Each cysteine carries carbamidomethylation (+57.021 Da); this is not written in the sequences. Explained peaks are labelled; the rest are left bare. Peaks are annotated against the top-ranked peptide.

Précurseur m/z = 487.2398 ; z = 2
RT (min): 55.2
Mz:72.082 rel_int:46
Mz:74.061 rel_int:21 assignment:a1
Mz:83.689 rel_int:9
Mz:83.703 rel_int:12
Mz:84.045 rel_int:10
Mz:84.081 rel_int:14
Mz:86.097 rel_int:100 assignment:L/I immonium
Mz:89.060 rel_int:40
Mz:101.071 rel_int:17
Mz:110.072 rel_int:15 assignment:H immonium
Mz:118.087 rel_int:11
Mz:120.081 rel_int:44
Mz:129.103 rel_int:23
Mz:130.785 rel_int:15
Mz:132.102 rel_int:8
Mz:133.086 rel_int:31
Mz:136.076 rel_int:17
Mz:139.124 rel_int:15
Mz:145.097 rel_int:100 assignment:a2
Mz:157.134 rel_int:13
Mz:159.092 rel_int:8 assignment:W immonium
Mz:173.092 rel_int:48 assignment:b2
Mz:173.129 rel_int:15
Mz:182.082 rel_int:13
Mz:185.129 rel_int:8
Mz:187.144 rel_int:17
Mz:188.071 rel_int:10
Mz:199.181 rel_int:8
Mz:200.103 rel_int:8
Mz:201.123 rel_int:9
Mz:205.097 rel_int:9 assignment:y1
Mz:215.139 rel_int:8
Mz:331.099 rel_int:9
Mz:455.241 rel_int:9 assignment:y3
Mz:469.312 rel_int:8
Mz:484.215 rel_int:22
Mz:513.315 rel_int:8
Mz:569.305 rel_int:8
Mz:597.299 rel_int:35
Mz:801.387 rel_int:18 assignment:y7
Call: TASSTAHLW, 0.90
Molecular formula: C43H64N12O14
Monoisotopic mass: 972.4665 Da
Explained intensity: 39%
Backbone bonds with an ion: 3 of 8
From protein: Intermembrane lipid transfer protein VPS13A (VPS13A, Q96RL7)
Position in protein: 1679-1687
Species: Homo sapiens
Measured neutral mass: 972.465 Da
Residues the ladder does not order: T1-A2, S3-A6, H7-L8

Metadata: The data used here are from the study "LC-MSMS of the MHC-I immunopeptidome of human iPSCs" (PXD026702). The sample was obtained from Homo sapiens. The peptides under study were measured in the absence of a protease digestion step. Acquisition instrument: Q Exactive HF.